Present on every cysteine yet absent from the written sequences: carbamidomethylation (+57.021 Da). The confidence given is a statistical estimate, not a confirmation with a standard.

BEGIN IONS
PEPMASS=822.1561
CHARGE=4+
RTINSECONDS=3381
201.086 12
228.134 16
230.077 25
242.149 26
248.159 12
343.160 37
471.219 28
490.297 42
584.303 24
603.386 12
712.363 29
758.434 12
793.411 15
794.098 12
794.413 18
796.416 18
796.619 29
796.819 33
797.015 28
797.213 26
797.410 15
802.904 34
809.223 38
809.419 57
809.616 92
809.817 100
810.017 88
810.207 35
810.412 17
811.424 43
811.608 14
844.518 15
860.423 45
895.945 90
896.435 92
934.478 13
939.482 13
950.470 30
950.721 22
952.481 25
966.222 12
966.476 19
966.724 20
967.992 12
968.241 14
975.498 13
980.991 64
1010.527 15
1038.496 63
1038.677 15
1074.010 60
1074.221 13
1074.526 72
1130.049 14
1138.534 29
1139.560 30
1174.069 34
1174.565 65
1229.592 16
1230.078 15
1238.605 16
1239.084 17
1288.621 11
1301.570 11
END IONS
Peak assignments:
m/z 201.086: internal AE
m/z 228.134: internal QV
m/z 230.077: b(2)
m/z 242.149: internal LQ
m/z 248.159: y(2)
m/z 343.160: b(3)
m/z 471.219: b(4)
m/z 490.297: y(3)
m/z 584.303: b(5)
m/z 603.386: y(4)
m/z 712.363: b(6)
m/z 793.411: b(7)-18
m/z 794.413: b(7)-17
m/z 802.904: y(12)^2
m/z 811.424: b(7)
m/z 844.518: y(6)
m/z 860.423: y(13)^2
m/z 895.945: y(14)^2
m/z 939.482: b(8)
m/z 952.481: y(15)^2
m/z 980.991: y(16)^2
m/z 1010.527: b(9)
m/z 1038.496: y(17)^2
m/z 1074.010: y(18)^2
m/z 1130.049: y(19)-17^2
m/z 1138.534: y(19)^2
m/z 1139.560: b(10)
m/z 1174.069: y(20)^2
m/z 1174.565: y(20)^2 iso1
m/z 1229.592: y(21)-17^2
Match: NDLQLQVQAEADGLADAEERCDQLIK(gg)TK
Confidence: 99%
Modifications: a diglycine remnant of ubiquitin on K26 | Formula: C135H225N41O52S | Theoretical neutral mass: 3284.5943 Da | Backbone bonds with an ion: 19 of 27 | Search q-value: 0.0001 | Protein: Myosin-4 (Myh4, Q5SX39) | Measured neutral mass: 3284.595 Da | Residues the ladder does not order: N1-D2, A17-D22, Q23-L24, T27-K28

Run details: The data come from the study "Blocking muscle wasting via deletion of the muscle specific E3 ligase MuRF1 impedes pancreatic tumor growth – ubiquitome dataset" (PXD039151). The sample comes from Mus musculus. The study asks whether the muscle-specific E3 ubiquitin ligase MuRF1 is required for muscle wasting caused by pancreatic cancer. Wild-type and MuRF1 knockout mice received orthotopic KPC pancreatic tumor cells or saline (sham), and tibialis anterior muscles were collected over tumor progression. This dataset covers the ubiquitinome, measured on pooled muscle samples per group. Experimental condition: material: tibialis anterior muscle (pooled); extract: diGly (K-ε-GG) ubiquitin remnant peptide enrichment. Peptides were generated by digestion with trypsin. The instrument in this experiment was Orbitrap Fusion Lumos; ions were fragmented by HCD.